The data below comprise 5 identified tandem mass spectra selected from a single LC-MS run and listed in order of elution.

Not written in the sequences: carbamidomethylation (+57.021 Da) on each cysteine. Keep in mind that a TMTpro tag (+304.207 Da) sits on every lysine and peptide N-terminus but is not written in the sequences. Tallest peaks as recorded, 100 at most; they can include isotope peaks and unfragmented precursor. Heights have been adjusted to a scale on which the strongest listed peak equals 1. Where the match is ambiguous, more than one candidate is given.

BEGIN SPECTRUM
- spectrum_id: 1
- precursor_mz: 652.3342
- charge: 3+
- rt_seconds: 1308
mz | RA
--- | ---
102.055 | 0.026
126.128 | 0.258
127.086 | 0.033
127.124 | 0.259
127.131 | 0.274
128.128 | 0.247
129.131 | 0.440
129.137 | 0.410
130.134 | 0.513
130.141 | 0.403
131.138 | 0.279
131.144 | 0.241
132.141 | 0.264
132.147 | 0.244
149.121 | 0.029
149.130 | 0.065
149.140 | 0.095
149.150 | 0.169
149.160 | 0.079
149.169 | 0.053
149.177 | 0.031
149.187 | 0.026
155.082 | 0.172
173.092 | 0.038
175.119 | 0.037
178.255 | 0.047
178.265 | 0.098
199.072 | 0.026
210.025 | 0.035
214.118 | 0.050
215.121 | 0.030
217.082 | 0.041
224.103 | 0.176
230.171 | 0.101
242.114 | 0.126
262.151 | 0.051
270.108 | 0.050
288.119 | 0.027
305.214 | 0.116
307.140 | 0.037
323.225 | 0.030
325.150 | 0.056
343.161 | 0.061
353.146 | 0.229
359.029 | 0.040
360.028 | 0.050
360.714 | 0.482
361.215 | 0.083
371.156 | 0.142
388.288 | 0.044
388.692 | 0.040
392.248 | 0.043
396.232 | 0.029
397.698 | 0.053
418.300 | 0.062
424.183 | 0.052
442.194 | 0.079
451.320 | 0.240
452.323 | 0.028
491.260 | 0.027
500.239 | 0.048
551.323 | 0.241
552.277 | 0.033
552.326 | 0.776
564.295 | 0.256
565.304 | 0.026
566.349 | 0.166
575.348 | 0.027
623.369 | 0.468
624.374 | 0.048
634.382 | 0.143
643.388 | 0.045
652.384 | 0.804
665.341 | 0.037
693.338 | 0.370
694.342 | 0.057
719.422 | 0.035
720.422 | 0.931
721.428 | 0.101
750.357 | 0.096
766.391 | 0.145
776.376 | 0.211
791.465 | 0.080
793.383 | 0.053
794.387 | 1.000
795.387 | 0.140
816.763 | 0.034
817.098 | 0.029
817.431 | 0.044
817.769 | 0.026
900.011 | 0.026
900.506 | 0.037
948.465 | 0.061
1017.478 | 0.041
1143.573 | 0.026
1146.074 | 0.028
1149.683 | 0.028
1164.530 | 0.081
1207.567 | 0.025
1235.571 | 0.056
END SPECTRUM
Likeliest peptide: SGDETPGSEAPGDK - 99%
Formula: C69[13C]14H133N17[15N]4O32
Theoretical neutral mass: 1953.9777 Da
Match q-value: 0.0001
Assigned peaks: 794.387 b5, 720.422 y4, 130.134 reporter ion, 360.714 y4(2+), 623.369 y3, 129.131 reporter ion, 129.137 reporter ion, 130.141 reporter ion, 693.338 b4, 131.138 reporter ion, 127.131 reporter ion, 132.141 reporter ion, 127.124 reporter ion, 126.128 reporter ion, 564.295 b3, 128.128 reporter ion, 132.147 reporter ion, 131.144 reporter ion, 451.320 y1, 776.376 b5-H2O, 224.103 internal PGS-H2O, 155.082 internal PG, 566.349 y2, 766.391 a5, 371.156 internal PGSE, 795.387 b5 M+1, 242.114 internal PGS, 305.214 tag ion, 721.428 y4 M+1, 361.215 y4(2+) M+1, 1164.530 b9, 791.465 y5, 442.194 internal PGSEA, 948.465 b7, 343.161 internal TPGS, 694.342 b4 M+1, 1235.571 b10, 270.108 internal PGD, 624.374 y3 M+1, 392.248 b1, 217.082 internal SE, 1017.478 b8-H2O, 665.341 a4, 127.086 internal PG-CO, 396.232 y5(2+), 452.323 y1 M+1, 288.119 internal SEA, 199.072 internal SE-H2O, 565.304 b3 M+1, 102.055 Imm-E

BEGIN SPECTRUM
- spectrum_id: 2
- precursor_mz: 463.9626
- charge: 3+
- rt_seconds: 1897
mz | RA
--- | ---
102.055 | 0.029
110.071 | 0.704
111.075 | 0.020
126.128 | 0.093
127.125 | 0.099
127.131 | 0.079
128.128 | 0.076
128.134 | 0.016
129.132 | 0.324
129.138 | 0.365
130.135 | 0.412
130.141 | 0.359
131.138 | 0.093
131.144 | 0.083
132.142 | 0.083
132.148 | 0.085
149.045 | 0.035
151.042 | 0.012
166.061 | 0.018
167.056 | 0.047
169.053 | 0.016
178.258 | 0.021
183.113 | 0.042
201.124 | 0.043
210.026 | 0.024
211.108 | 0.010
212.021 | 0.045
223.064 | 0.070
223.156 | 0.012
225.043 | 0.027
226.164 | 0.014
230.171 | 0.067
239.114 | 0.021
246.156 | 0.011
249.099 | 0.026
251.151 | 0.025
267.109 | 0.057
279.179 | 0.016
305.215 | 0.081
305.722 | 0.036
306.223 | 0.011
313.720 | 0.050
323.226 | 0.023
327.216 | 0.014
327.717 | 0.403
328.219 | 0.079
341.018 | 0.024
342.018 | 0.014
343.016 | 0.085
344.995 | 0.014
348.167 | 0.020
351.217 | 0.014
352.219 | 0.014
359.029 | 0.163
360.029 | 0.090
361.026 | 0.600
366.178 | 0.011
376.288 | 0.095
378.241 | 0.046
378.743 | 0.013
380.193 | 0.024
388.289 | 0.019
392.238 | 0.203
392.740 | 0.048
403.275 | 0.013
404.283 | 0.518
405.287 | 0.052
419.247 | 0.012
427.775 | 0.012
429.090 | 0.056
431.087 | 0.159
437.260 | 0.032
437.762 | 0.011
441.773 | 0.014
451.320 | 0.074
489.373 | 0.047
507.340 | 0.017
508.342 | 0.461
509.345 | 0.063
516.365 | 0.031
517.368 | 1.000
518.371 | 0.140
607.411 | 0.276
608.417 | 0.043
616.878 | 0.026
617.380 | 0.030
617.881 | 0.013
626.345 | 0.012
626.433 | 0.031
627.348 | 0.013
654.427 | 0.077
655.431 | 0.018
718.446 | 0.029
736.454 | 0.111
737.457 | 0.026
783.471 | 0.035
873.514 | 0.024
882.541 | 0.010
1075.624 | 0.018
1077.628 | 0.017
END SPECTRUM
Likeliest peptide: VIHEVGK - 99%
Formula: C51[13C]14H110N12[15N]4O16
Theoretical neutral mass: 1388.8637 Da
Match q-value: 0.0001
Assigned peaks: 517.368 b2, 110.071 Imm-H, 404.283 b1, 508.342 y2, 130.135 reporter ion, 327.717 b3(2+), 129.138 reporter ion, 130.141 reporter ion, 129.132 reporter ion, 607.411 y3, 392.238 b4(2+), 518.371 b2 M+1, 736.454 y4, 127.125 reporter ion, 376.288 a1, 126.128 reporter ion, 131.138 reporter ion, 132.148 reporter ion, 132.142 reporter ion, 131.144 reporter ion, 305.215 tag ion, 328.219 b3(2+) M+1, 127.131 reporter ion, 654.427 b3, 128.128 reporter ion, 451.320 y1, 509.345 y2 M+1, 267.109 internal HE, 405.287 b1 M+1, 392.740 b4(2+) M+1, 489.373 a2, 608.417 y3 M+1, 783.471 b4, 437.260 y5(2+), 626.433 a3, 102.055 Imm-E, 718.446 y4-H2O, 737.457 y4 M+1, 249.099 internal HE-H2O, 251.151 internal IH, 873.514 y5, 380.193 internal IHE, 239.114 internal HE-CO, 348.167 internal HEV-H2O, 111.075 Imm-H M+1, 655.431 b3 M+1, 128.134 reporter ion, 226.164 y1(2+), 441.773 b5(2+), 223.156 internal IH-CO, 437.762 y5(2+) M+1, 366.178 internal HEV, 246.156 y4(3+), 882.541 b5

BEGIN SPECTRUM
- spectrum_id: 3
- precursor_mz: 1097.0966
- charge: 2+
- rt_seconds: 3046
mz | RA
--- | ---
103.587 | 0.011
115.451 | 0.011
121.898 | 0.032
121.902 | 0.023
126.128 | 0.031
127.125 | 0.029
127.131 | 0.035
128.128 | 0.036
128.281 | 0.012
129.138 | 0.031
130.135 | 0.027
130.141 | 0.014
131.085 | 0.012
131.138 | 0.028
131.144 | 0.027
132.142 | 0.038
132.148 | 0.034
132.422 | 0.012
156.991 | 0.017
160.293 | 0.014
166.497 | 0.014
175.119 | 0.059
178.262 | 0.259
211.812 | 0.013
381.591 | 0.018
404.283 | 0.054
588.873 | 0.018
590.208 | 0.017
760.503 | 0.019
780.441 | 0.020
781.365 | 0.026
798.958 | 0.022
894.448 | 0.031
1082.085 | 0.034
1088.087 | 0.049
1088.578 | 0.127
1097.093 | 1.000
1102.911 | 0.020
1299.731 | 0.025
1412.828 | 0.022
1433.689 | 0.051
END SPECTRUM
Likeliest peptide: VLSRPNAQELPSMYQR - 90%
Formula: C89[13C]7H158N26[15N]2O28S
Theoretical neutral mass: 2192.1697 Da
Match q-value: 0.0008
Assigned peaks: 1097.093 parent(2+), 1088.578 parent-NH3(2+), 175.119 y1, 404.283 b1, 1433.689 y12, 1088.087 parent-H2O(2+), 132.142 reporter ion, 128.128 reporter ion, 127.131 reporter ion, 132.148 reporter ion, 129.138 reporter ion, 126.128 reporter ion, 894.448 y7, 127.125 reporter ion, 131.138 reporter ion, 131.144 reporter ion, 130.135 reporter ion, 781.365 y6, 1299.731 b9, 798.958 b12(2+), 1412.828 b10, 760.503 b4, 130.141 reporter ion

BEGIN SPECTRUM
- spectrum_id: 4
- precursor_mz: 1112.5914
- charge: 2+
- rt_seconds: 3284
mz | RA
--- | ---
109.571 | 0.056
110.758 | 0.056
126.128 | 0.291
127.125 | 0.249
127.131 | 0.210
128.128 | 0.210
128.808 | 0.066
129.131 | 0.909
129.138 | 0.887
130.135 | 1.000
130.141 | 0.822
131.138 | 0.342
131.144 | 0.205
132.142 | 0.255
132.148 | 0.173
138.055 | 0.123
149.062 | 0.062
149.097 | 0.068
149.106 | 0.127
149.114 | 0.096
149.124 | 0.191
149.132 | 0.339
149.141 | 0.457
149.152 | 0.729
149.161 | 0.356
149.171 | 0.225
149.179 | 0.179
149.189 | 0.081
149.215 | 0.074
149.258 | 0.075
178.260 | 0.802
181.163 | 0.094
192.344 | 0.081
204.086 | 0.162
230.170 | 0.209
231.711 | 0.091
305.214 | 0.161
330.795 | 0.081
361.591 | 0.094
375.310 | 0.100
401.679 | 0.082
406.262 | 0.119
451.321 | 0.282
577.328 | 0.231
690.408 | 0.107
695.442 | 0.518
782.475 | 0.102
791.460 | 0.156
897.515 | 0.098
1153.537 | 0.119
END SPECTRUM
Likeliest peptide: TGNITSEGTYNSPFK - 99%
Formula: C86[13C]14H156N20[15N]4O32
Theoretical neutral mass: 2223.1669 Da
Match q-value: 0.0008
Assigned peaks: 130.135 reporter ion, 129.131 reporter ion, 129.138 reporter ion, 130.141 reporter ion, 695.442 y3, 131.138 reporter ion, 126.128 reporter ion, 451.321 y1, 132.142 reporter ion, 127.125 reporter ion, 577.328 b3, 127.131 reporter ion, 128.128 reporter ion, 131.144 reporter ion, 132.148 reporter ion, 305.214 tag ion, 791.460 b5, 406.262 b1, 690.408 b4, 782.475 y4

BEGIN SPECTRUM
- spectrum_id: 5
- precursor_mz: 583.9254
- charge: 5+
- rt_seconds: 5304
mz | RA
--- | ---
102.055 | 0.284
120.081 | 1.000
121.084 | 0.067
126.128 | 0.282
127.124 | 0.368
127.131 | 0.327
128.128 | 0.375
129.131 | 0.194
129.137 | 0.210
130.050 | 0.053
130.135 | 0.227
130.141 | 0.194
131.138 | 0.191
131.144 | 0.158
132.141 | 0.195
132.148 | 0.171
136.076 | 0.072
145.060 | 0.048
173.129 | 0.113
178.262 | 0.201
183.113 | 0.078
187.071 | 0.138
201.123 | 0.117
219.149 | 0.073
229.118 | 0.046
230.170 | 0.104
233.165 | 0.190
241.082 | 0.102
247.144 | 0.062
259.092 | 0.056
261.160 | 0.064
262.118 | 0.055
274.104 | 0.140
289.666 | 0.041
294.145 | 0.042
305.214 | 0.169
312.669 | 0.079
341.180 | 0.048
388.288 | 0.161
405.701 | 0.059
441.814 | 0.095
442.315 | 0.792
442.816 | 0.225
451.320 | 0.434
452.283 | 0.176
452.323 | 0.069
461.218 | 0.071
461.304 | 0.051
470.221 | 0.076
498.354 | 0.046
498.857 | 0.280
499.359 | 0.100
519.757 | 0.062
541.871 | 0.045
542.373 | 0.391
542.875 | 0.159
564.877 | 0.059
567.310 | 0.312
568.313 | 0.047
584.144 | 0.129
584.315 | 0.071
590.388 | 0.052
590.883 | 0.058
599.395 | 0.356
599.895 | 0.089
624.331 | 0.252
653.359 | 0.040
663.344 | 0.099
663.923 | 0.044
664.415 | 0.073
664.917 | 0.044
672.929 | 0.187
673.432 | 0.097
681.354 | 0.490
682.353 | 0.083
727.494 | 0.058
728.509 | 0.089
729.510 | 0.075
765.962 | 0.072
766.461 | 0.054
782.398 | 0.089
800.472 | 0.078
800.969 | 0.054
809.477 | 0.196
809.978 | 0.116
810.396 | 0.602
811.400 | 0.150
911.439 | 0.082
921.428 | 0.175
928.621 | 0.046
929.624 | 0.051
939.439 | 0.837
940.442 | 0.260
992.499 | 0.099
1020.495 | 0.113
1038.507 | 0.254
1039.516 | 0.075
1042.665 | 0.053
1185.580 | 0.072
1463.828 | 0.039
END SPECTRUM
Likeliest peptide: FDGGEEVFLSGEFNSLKK - 99%
Formula: C115[13C]21H210N24[15N]6O39
Theoretical neutral mass: 2914.5898 Da
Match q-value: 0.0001
Assigned peaks: 120.081 Imm-F, 939.439 b6, 442.315 y2(2+), 810.396 b5, 681.354 b4, 451.320 y1, 542.373 y4(2+), 128.128 reporter ion, 127.124 reporter ion, 599.395 y5(2+), 127.131 reporter ion, 567.310 b2, 102.055 Imm-E, 126.128 reporter ion, 498.857 y3(2+), 940.442 b6 M+1, 1038.507 b7, 624.331 b3, 130.135 reporter ion, 442.816 y2(2+) M+1, 129.137 reporter ion, 809.477 y9(2+), 132.141 reporter ion, 130.141 reporter ion, 129.131 reporter ion, 131.138 reporter ion, 233.165 internal FL-CO, 672.929 y6(2+), 452.283 b1, 921.428 b6-H2O, 132.148 reporter ion, 305.214 tag ion, 542.875 y4(2+) M+1, 131.144 reporter ion, 811.400 b5 M+1, 274.104 internal SGE, 187.071 internal GE, 201.123 internal LS, 809.978 y9(2+) M+1, 173.129 internal LS-CO, 1020.495 b7-H2O, 241.082 internal EE-H2O, 499.359 y3(2+) M+1, 663.344 b4-H2O, 673.432 y6(2+) M+1, 599.895 y5(2+) M+1, 782.398 a5, 682.353 b4 M+1, 911.439 a6, 800.472 y9-H2O(2+), 183.113 internal LS-H2O, 1039.516 b7 M+1, 219.149 internal VF-CO, 664.415 y6-NH3(2+), 765.962 y8(2+), 1185.580 b8, 452.323 y1 M+1, 121.084 Imm-F M+1, 261.160 internal FL, 247.144 internal VF, 590.883 y5-NH3(2+), 259.092 internal EE, 262.118 internal FN, 766.461 y8(2+) M+1, 800.969 y9-H2O(2+) M+1, 590.388 y5-H2O(2+), 145.060 internal SG, 568.313 b2 M+1, 229.118 internal EV, 664.917 y6-NH3(2+) M+1, 663.923 y6-H2O(2+), 653.359 a4

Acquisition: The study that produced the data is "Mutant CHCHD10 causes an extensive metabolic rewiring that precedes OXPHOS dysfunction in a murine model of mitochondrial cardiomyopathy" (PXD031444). The sample derives from Mus musculus. Sample details: material: heart. The protease here was trypsin. For these measurements the instrument was Orbitrap Fusion Lumos and fragmentation was done by HCD.